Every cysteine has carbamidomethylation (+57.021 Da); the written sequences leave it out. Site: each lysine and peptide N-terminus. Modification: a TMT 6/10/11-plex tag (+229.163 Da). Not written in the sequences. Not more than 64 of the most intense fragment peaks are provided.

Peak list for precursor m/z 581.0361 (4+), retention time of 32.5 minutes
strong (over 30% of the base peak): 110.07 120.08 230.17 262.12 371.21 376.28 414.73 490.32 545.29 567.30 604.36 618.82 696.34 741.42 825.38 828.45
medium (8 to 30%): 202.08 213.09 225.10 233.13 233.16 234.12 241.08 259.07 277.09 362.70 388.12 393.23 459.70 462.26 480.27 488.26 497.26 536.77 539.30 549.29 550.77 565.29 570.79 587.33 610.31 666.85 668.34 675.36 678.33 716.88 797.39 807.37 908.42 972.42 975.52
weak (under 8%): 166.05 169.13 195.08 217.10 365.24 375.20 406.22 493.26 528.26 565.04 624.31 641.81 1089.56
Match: YSSEEM(+15.99)LFNFSHNNK
P(correct): 99%
Modified residues: oxidation on M6
Share of listed intensity explained: 88%
Bonds covered: 14 of 14
Precursor neutral mass: 2320.115 Da
Order taken from the database: none
Matched peaks:
  110.07 H immonium
  120.08 F immonium
  225.10 internal SH
  230.17 intact tag
  234.12 internal FN-CO
  259.07 internal EM(+15.99)-H2O
  262.12 internal FN
  277.09 internal EM(+15.99)
  362.70 y4-NH3++
  365.24 a1
  371.21 y4++
  375.20 internal LFN
  376.28 y1
  393.23 b1
  406.22 y5-NH3++
  414.73 y5++
  462.26 b2-H2O
  480.27 b2
  488.26 y6++
  490.32 y2
  536.77 y7-NH3++
  539.30 a3
  545.29 y7++
  549.29 b3-H2O
  565.04 p-CH4SO++++
  565.29 p-CH4SO++++ isotope
  567.30 b3
  587.33 y3-NH3
  604.36 y3
  610.31 y8-NH3++
  618.82 y8++
  666.85 y9-NH3++
  668.34 a4
  675.36 y9++
  678.33 b4-H2O
  696.34 b4
  741.42 y4
  797.39 a5
  807.37 b5-H2O
  825.38 b5
  828.45 y5
  908.42 b6-CH4SO
  972.42 b6
  975.52 y6
  1089.56 y7

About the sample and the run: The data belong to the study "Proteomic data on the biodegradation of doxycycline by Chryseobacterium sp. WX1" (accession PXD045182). The sample analysed here came from Chryseobacterium sp. P567. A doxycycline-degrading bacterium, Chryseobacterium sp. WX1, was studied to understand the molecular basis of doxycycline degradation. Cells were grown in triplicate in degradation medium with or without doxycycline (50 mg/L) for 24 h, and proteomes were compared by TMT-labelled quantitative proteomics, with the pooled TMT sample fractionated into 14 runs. The sample: strain: WX1; material: cells; time: 24 h; medium: doxycycline degradation medium. Cleavage enzyme: trypsin. MS/MS on Orbitrap Exploris 480, fragmentation by HCD.